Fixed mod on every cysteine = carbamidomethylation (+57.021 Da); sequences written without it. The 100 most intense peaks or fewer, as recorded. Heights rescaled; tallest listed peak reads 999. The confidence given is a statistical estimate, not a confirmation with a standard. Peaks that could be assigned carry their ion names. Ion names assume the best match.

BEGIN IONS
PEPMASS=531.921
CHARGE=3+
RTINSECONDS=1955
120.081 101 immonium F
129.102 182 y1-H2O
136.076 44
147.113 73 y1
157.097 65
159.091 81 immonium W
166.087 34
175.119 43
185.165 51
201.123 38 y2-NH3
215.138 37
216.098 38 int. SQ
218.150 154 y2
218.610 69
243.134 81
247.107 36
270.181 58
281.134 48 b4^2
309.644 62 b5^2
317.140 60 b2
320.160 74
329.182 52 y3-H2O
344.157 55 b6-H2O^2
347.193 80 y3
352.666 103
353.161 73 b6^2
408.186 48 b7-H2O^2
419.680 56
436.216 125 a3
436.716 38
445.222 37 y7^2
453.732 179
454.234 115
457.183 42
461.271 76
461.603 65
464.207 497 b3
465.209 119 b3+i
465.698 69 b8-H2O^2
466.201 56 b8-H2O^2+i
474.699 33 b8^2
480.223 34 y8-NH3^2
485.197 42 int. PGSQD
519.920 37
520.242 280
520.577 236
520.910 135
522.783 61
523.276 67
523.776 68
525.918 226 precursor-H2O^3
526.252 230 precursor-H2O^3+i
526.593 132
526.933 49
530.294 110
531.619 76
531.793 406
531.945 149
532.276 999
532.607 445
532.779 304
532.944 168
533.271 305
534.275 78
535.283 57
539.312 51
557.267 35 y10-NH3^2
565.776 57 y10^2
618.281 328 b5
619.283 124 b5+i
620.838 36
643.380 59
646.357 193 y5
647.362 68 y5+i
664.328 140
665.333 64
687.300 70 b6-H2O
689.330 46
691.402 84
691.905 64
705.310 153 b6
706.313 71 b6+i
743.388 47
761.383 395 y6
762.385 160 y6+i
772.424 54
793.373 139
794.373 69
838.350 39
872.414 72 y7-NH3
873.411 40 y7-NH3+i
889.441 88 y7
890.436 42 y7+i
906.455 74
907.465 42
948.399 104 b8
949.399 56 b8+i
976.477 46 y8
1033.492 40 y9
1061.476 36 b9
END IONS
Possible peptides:
1) RCFPGSQDLWEAK (0.99)
Modifications: only the fixed ones
Chemical formula: C70H104N20O21S
Monoisotopic mass: 1592.7406 Da
Intensity explained: 43%
Cleavages seen: 11 of 12

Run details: Sample details: run type: standard. MS2 fragmentation method: HCD. These are synthetic peptides, not a digest.